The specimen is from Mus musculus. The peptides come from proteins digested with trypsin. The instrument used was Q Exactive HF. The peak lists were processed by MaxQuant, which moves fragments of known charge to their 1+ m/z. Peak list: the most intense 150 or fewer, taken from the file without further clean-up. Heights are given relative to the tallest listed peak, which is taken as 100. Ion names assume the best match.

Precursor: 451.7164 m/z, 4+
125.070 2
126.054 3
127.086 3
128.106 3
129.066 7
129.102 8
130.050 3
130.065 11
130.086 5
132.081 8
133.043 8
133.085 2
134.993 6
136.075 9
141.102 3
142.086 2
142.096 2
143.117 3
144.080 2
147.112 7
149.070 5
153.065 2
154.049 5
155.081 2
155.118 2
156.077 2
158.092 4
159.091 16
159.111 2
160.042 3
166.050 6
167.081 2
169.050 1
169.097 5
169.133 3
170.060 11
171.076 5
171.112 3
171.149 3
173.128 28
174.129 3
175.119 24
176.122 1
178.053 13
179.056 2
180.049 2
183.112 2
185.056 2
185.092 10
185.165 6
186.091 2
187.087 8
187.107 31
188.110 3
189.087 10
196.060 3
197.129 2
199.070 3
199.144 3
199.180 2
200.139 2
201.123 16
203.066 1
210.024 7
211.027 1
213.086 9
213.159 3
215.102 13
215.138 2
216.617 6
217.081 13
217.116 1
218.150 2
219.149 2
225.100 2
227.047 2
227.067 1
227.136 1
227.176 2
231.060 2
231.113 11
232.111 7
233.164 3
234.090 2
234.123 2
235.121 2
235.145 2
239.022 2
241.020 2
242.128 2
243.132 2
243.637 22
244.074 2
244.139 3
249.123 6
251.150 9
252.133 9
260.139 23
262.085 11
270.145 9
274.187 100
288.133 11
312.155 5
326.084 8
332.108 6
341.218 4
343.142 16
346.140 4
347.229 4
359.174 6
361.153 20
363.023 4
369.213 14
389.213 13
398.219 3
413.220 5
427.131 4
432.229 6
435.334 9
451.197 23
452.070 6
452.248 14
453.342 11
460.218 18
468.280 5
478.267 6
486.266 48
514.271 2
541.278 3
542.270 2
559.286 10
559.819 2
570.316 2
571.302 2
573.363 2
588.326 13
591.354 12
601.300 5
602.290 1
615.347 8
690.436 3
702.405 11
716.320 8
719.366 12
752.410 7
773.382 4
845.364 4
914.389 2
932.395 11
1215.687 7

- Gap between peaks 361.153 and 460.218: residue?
  Spacing 99.065 -> valine (V), residue mass 99.068.

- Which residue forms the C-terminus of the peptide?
  It is arginine (R).

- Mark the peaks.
  175.119 y1, 274.187 y2, 389.213 y3, 486.266 y4, 243.637 y4²⁺, 716.320 y6, 845.364 y7, 932.395 y8, 201.123 b2, 361.153 b3, 460.218 b4, 559.286 b5, 773.382 b7, 158.092 y1-NH3, 235.121 y4-NH3²⁺, 914.389 y8-H2O, 183.112 b2-H2O, 343.142 b3-H2O, 541.278 b5-H2O, 173.128 a2, 432.229 a4, 312.155 int PDV, 332.108 int SED, 359.174 int C(cam)VV, 133.043 imm(C(cam)), 176.122 y1+i, 244.139 y4²⁺+i

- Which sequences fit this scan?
  VTC(cam)VVVDVSEDDPDVR
Match probability: 0.99

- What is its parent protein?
  MAb 110 heavy chain (HC, A0A0F7QZE4), residues 284 to 299.

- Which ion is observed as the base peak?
  That peak, m/z 274.187, is y2: the last 2 residues (VR), charge 1+.